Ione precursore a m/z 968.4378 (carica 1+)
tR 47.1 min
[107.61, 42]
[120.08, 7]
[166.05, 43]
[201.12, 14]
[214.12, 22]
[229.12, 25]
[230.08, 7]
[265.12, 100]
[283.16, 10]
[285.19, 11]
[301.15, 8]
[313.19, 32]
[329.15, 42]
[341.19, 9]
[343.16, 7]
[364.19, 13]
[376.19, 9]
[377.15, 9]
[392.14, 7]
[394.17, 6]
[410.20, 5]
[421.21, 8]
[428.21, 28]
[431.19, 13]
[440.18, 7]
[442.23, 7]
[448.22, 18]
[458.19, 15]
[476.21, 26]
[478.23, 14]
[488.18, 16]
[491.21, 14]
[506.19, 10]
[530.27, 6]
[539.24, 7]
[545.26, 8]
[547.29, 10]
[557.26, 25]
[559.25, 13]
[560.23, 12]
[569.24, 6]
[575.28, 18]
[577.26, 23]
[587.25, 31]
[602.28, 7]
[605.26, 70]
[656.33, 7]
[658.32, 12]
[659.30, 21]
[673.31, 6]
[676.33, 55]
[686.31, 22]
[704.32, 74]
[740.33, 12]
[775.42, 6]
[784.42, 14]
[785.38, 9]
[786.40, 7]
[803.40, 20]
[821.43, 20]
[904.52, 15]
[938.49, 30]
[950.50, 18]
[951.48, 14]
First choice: VEFDGGVVM(ox) (confidence 99%)
Mods: oxidation on M9 | Bond coverage: 7 of 8 | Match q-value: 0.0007 | From protein: Proteasome subunit beta type-9 (PSMB9, P28065) | Location: 26-34 | Species: Homo sapiens | Precursor neutral mass: 967.431 Da | Residues whose order the peaks leave open: V1-E2
Fragment annotation:
120.08	immonium F
166.05	y1+
201.12	a2+
214.12	GGV internal
229.12	b2+
230.08	DGG internal
265.12	y2+
313.19	GGVV internal
329.15	DGGV internal
364.19	y3+
376.19	b3+
377.15	FDGG internal
392.14	EFD internal
421.21	y4+
478.23	y5+
491.21	b4+
577.26	a6+
587.25	b6-H2O+
605.26	b6+
676.33	a7+
686.31	b7-H2O+
704.32	b7+
740.33	y7+
785.38	b8-H2O+
803.40	b8+

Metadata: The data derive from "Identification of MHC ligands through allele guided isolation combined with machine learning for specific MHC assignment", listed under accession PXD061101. The biological source of the sample is Homo sapiens. Sample details: strain: LP-1; material: cell line MHC class I immunopeptides; extract: 50% acetonitrile C18 elution. Digestion enzyme: none used. Precursors were fragmented using HCD; instrument: Q Exactive.